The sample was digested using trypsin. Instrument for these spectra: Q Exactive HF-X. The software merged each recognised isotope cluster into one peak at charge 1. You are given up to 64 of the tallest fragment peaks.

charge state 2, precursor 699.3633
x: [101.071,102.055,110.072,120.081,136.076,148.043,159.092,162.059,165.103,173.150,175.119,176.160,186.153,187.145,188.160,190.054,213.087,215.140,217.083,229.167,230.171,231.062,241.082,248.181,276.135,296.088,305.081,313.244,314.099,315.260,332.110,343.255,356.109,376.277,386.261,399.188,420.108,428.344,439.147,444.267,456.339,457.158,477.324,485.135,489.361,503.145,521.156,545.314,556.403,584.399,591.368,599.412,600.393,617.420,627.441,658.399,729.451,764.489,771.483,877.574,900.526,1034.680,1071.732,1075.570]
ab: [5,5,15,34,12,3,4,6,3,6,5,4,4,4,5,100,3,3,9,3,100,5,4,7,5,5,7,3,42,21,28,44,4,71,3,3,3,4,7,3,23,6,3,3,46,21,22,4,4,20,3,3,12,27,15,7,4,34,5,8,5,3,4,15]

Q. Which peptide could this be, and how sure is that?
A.
#1 [+42.0106]-M[+15.9949]DDTLFQLK[+229.1629] (confident, 99%)

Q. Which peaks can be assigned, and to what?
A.
- 376.277: y1
- 489.361: y2
- 617.420: y3
- 764.489: y4
- 877.574: y5
- 190.054: b1
- 305.081: b2
- 420.108: b3
- 521.156: b4
- 599.412: y3-H2O
- 600.393: y3-NH3
- 241.082: b2-CH4SO
- 356.109: b3-CH4SO
- 457.158: b4-CH4SO
- 503.145: b4-H2O
- 162.059: a1
- 187.145: internal TL-CO
- 215.140: internal TL
- 217.083: internal DT
- 231.062: internal DD
- 276.135: internal FQ
- 314.099: internal DDT-H2O
- 332.110: internal DDT
- 101.071: Q immonium
- 120.081: F immonium
- 230.171: tag ion